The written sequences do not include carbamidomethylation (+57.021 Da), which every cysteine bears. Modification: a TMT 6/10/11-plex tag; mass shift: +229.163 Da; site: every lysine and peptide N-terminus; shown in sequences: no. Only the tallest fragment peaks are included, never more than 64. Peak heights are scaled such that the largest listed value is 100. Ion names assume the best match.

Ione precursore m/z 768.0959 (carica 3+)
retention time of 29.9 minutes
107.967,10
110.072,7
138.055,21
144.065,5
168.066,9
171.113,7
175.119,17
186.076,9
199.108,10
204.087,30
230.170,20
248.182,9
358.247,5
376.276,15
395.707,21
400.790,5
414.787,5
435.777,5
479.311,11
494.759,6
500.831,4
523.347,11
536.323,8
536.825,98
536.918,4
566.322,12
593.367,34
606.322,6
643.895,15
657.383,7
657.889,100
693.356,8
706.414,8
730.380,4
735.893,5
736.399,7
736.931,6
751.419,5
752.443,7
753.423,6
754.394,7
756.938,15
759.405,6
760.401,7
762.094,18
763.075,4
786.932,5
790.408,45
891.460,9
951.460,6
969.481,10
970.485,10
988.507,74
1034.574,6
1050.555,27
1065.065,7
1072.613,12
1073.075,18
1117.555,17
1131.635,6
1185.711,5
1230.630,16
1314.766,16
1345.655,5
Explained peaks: 175.119 (y1 +R), 606.322 (y6), 693.356 (y7 +S), 790.408 (y8 +P), 395.707 (y8²⁺), 891.460 (y9 +T), 988.507 (y10 +P), 494.759 (y10²⁺), 1117.555 (y11 +E), 1230.630 (y12 +I), 1345.655 (y13 +D), 358.247 (b2²⁺ +KQ), 414.787 (b3²⁺ +L), 479.311 (b4²⁺ +E), 536.825 (b5²⁺ +D), 593.367 (b6²⁺ +I), 1314.766 (b7 +E), 657.889 (b7²⁺), 706.414 (b8²⁺ +P), 756.938 (b9²⁺ +T), 762.094 (p-H2O³⁺), 171.113 (internal AV), 199.108 (internal PT), 230.170 (intact tag)
Likeliest peptide: KQLEDIEPTPSSSSAVR
Posterior probability: 0.99
PTMs: only the fixed ones
Monoisotopic mass: 2301.2582 Da
Matched intensity: 61%
Bonds covered: 11 of 16
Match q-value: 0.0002
Order not fixed by the main ion series: K1-Q2, S12-V16

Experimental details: Derived from Rattus norvegicus. The sample: material: adenohypophysis; multiplexed conditions: negative control and GnRH (gonadorelin) treated. enzyme=trypsin. Acquired on Q Exactive HF with HCD.